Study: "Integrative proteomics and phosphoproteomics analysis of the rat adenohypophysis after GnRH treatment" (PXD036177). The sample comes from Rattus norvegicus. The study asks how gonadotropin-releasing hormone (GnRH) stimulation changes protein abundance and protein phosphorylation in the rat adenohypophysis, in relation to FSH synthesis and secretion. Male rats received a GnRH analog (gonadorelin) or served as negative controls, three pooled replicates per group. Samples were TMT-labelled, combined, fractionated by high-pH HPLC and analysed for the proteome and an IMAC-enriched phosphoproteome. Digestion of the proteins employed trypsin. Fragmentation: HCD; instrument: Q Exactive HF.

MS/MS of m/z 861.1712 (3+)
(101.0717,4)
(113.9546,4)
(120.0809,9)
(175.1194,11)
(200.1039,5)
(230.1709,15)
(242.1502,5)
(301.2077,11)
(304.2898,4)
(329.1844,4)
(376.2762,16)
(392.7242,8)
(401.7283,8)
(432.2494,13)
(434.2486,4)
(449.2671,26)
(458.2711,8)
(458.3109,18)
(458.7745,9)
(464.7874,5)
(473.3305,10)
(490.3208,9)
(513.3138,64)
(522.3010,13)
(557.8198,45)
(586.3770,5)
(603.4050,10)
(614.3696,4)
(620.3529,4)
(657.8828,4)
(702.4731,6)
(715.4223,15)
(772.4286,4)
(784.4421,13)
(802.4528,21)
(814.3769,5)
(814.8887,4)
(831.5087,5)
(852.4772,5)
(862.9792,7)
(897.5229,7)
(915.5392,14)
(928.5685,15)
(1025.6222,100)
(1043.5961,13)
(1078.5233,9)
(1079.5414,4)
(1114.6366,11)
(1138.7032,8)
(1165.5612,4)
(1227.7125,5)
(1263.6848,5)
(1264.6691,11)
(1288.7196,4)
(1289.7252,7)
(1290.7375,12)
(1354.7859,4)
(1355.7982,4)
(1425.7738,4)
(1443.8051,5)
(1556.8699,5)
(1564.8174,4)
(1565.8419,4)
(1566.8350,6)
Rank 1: (tmt)-AVSVESLQALSELPPEVLNK(tmt)
Confidence: 99%
PTMs: a TMT 6/10/11-plex tag on the N-terminus and a TMT 6/10/11-plex tag on K20; Chemical formula: C110[13C]8H199N25[15N]2O36; Calculated monoisotopic mass: 2580.4780 Da; Precursor mass error: +5.3 ppm; Cleavages seen: 16 of 19; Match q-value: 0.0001; Residues the ladder does not order: V2-V4, S11-E12
Fragment ions:
(101.0717,4) Q immonium
(113.9546,4) unassigned
(120.0809,9) unassigned
(175.1194,11) unassigned
(200.1039,5) QA internal
(230.1709,15) tag ion
(242.1502,5) LQ internal
(301.2077,11) b1+
(304.2898,4) unassigned
(329.1844,4) SLQ internal
(376.2762,16) y1+
(392.7242,8) unassigned
(401.7283,8) unassigned
(432.2494,13) unassigned
(434.2486,4) unassigned
(449.2671,26) unassigned
(458.2711,8) unassigned
(458.3109,18) unassigned
(458.7745,9) unassigned
(464.7874,5) y6++
(473.3305,10) unassigned
(490.3208,9) y2+
(513.3138,64) y7++
(522.3010,13) unassigned
(557.8198,45) unassigned
(586.3770,5) b4+
(603.4050,10) y3+
(614.3696,4) unassigned
(620.3529,4) unassigned
(657.8828,4) unassigned
(702.4731,6) y4+
(715.4223,15) b5+
(772.4286,4) unassigned
(784.4421,13) b6-H2O+
(802.4528,21) b6+
(814.3769,5) unassigned
(814.8887,4) unassigned
(831.5087,5) y5+
(852.4772,5) unassigned
(862.9792,7) unassigned
(897.5229,7) b7-H2O+
(915.5392,14) b7+
(928.5685,15) y6+
(1025.6222,100) y7+
(1043.5961,13) b8+
(1078.5233,9) unassigned
(1079.5414,4) unassigned
(1114.6366,11) b9+
(1138.7032,8) y8+
(1165.5612,4) unassigned
(1227.7125,5) b10+
(1263.6848,5) unassigned
(1264.6691,11) unassigned
(1288.7196,4) unassigned
(1289.7252,7) unassigned
(1290.7375,12) unassigned
(1354.7859,4) y10+
(1355.7982,4) y10+ M+1
(1425.7738,4) b12-H2O+
(1443.8051,5) b12+
(1556.8699,5) b13+
(1564.8174,4) unassigned
(1565.8419,4) unassigned
(1566.8350,6) unassigned